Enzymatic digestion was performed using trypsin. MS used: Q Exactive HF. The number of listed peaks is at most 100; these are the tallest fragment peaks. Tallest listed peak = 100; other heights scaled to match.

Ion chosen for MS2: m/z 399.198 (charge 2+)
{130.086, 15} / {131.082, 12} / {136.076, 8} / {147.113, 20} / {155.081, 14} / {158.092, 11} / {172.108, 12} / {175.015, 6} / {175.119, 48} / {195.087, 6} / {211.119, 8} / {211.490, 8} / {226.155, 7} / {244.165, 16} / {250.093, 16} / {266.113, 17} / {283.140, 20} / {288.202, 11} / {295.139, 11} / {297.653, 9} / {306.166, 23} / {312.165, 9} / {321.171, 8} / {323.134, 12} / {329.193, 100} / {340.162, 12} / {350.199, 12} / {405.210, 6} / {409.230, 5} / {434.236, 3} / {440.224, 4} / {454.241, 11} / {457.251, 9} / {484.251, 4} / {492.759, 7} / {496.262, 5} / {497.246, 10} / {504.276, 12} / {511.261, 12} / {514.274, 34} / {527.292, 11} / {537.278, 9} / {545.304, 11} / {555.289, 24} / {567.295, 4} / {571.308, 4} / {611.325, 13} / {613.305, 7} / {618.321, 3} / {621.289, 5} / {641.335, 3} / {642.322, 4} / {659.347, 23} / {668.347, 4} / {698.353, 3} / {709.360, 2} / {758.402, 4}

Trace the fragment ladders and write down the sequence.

The uncharged mass of the precursor at m/z 399.198 (2+) is 796.381 Da.

y ladder, read from the C-terminal end, beginning with water plus a proton (19.018):
y1 175.119: +156.101 = R
y3 329.193: +154.074 = a gap, perhaps G + P
y4 457.251: +128.058 = Q
y5 514.274: +57.023 = G
y6 611.325: +97.051 = P
y7 668.347: +57.022 = G
From the end of the y ladder to the whole peptide (MH+): 129.04 = E

Partial sequence: EGPGQ[154.074 Da]R.

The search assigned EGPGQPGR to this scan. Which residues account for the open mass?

The gap of 154.074 is PG, calculated 154.074.
Whole peptide: calculated 796.383 Da, measured 796.381.

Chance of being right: 0.99
Peaks accounted for:
| m/z | ion |
|---|---|
| 155.081 | int(GP) |
| 158.092 | y1-NH3 |
| 175.119 | y1 |
| 266.113 | b3-H2O |
| 283.140 | int(PGQ) |
| 297.653 | y6-NH3++ |
| 306.166 | y6++ |
| 312.165 | y3-NH3 |
| 323.134 | b4-H2O |
| 329.193 | y3 |
| 340.162 | int(GPGQ) |
| 440.224 | y4-NH3 |
| 457.251 | y4 |
| 497.246 | y5-NH3 |
| 514.274 | y5 |
| 611.325 | y6 |
| 668.347 | y7 |